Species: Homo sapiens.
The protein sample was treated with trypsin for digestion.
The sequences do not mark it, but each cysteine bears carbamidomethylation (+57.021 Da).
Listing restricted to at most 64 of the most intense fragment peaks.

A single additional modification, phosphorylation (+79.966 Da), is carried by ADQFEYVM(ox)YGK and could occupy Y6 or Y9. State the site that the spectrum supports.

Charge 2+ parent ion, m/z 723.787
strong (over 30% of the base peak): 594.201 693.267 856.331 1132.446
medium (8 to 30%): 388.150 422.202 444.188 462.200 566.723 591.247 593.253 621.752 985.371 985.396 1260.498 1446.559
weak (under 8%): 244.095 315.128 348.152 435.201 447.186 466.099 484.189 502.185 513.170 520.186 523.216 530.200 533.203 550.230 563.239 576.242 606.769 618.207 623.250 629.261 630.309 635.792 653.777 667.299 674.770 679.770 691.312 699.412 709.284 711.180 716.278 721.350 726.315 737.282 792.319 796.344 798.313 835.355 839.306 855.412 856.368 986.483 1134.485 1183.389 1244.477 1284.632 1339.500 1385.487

y4 at 594.201 and y5 at 693.267 will fit Y9 but will not fit Y6. Site: Y9. Peptide: ADQFEYVM(ox)Y(ph)GK.

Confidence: firm
Peaks accounted for: 244.095 = int. DQ, 315.128 = b3, 444.188 = b4-H2O, 462.200 = b4, 484.189 = y7-H2O 2+, 530.200 = y4-CH4SO, 566.723 = y8 2+, 591.247 = b5, 594.201 = y4, 621.752 = y9-H2O 2+, 693.267 = y5, 737.282 = b6-NH3, 835.355 = b7-H2O, 839.306 = y6-NH3, 856.331 = y6, 985.371 = y7, 1132.446 = y8, 1260.498 = y9, 1446.559 = p